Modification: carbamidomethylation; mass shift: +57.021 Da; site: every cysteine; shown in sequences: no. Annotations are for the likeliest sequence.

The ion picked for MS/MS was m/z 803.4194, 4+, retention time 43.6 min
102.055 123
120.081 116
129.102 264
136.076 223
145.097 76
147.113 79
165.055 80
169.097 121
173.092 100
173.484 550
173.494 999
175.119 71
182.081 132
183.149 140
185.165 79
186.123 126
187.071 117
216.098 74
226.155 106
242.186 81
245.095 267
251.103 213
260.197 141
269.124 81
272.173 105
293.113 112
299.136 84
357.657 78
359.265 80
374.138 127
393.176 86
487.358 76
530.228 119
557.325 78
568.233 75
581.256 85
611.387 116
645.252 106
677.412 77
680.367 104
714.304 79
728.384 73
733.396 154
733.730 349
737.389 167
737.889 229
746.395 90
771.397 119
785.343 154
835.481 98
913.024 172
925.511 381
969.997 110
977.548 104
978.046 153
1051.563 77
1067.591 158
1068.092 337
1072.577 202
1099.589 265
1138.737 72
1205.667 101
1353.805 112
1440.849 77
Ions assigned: 102.055 [imm(E)], 129.102 [y1-H2O], 145.097 [a2], 147.113 [y1], 173.092 [b2], 242.186 [y2-H2O], 260.197 [y2], 359.265 [y3], 487.358 [y4], 677.412 [y12^2], 714.304 [b8-H2O], 733.396 [y20^3], 733.730 [y20^3 M+1], 785.343 [b9-H2O], 913.024 [y17^2], 977.548 [y18^2], 978.046 [y18^2 M+1], 1067.591 [y20-CH4SO^2], 1068.092 [y20-CH4SO^2 M+1], 1099.589 [y20^2], 1353.805 [y12], 1440.849 [y13]
Assignment: ATESGAQSAPLPM[Oxidation]EGVDISPKQDEGVLKVIK, 90%
Formula: C138H232N36O49S
Calculated monoisotopic mass: 3209.6490 Da
Precursor error: -0.1 ppm
Share of listed intensity explained: 33%
Bond coverage: 10 of 30
From protein: Peptidyl-prolyl cis-trans isomerase FKBP4 (FKBP4, Q02790)
Taxon: Homo sapiens
Neutral mass: 3209.648 Da

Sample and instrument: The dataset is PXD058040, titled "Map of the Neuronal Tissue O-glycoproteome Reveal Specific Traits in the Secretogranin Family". The sample under study is from Homo sapiens. Peptides were produced with trypsin as the protease. How were the spectra acquired? On Orbitrap Fusion, using HCD.